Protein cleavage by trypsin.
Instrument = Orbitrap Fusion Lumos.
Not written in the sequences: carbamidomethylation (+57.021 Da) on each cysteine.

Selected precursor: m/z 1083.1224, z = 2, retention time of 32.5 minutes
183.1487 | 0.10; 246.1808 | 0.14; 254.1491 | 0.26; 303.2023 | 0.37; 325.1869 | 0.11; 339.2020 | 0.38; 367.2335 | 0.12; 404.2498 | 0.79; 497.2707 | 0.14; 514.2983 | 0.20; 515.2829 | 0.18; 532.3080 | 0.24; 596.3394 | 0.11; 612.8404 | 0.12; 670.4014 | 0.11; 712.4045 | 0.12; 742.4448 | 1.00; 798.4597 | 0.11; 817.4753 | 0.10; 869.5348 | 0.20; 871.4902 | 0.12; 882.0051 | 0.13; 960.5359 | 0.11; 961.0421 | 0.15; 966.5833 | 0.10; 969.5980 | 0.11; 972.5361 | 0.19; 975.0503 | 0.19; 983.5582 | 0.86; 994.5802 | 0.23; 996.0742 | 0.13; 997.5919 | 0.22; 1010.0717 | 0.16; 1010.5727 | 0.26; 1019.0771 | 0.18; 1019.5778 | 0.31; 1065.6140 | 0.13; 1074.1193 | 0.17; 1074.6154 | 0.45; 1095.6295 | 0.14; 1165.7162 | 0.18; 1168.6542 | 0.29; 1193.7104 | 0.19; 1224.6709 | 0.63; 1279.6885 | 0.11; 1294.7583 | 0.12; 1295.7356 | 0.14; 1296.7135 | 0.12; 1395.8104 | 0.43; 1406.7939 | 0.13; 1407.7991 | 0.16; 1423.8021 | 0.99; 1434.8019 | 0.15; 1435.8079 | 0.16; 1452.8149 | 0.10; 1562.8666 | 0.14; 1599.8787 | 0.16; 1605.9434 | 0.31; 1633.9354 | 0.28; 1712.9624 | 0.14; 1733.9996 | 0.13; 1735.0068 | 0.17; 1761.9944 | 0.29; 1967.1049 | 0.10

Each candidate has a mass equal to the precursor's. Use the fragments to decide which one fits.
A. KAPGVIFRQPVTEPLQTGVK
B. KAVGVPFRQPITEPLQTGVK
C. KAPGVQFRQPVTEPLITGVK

(A)

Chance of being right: 0.99
Peak identities: y2 (246.1808), internal PGV (254.1491), y3 (303.2023), internal QPV (325.1869), internal PLQ (339.2020), internal PGVI (367.2335), y4 (404.2498), internal PLQTG (497.2707), y5-H2O (514.2983), y5-NH3 (515.2829), y5 (532.3080), internal PLQTGV (596.3394), internal PGVIFR (670.4014), b13^2+ (712.4045), y7 (742.4448), b15^2+ (817.4753), b8 (869.5348), y8 (871.4902), b18^2+ (960.5359), b18^2+ isotope (961.0421), a9 (969.5980), y9 (972.5361), y18-NH3^2+ (975.0503), y18^2+ (983.5582), b9 (997.5919), b19^2+ (1010.0717), y19-NH3^2+ (1010.5727), y19^2+ (1019.0771), y19^2+ isotope (1019.5778), precursor-H2O^2+ (1074.1193), precursor-NH3^2+ (1074.6154), a11 (1165.7162), y11 (1168.6542), b11 (1193.7104), y12-NH3 (1279.6885), b12 (1294.7583), y12 (1296.7135), a13 (1395.8104), b13 (1423.8021), y13-H2O (1434.8019), y13-H2O isotope (1435.8079), y13 (1452.8149), y14 (1599.8787), a15 (1605.9434), b15 (1633.9354), y15 (1712.9624), a16 (1733.9996), a16 isotope (1735.0068), b16 (1761.9944)